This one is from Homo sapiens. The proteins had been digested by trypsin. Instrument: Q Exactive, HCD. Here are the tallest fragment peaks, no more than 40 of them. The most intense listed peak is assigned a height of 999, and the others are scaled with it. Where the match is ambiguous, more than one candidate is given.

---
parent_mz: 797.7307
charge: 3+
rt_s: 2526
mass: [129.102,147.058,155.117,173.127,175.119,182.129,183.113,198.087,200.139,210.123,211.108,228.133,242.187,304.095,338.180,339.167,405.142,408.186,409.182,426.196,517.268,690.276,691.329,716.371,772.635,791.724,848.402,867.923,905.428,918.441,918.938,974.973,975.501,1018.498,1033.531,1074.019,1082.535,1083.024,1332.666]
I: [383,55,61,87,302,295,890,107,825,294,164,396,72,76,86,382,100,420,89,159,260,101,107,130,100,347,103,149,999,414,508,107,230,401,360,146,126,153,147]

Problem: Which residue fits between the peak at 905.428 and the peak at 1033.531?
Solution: The spacing comes out at 128.103. That corresponds to lysine (K), residue mass 128.095.

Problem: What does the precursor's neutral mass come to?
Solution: The m/z less the proton mass (1.00728), all multiplied by 3, is 2390.170 Da.

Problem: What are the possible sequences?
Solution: QVQSLTC[+57.0215]E[+14.0157]VDALKGTNESLER 90%

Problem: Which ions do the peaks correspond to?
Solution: 175.119 -> y1; 848.402 -> y7; 905.428 -> y8; 1033.531 -> y9; 517.268 -> y9^2; 1332.666 -> y12; 716.371 -> y13^2; 867.923 -> y15^2; 918.441 -> y16^2; 974.973 -> y17^2; 1018.498 -> y18^2; 1082.535 -> y19^2; 228.133 -> b2; 1074.019 -> y19-NH3^2; 210.123 -> b2-H2O; 211.108 -> b2-NH3; 338.180 -> b3-H2O; 339.167 -> b3-NH3; 426.196 -> b4-NH3; 200.139 -> a2; 791.724 -> p-H2O^3; 242.187 -> internal LK; 304.095 -> internal C[+57.0215]E[+14.0157]; 405.142 -> internal TC[+57.0215]E[+14.0157]; 918.938 -> y16^2 13C

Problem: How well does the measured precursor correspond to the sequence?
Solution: The m/z should be 797.7322 in theory, so the error is -1.9 ppm.

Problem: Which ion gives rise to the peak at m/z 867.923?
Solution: m/z 867.923 is due to y15^2, that is, the last 15 residues (CEVDALKGTNESLER), charge 2+.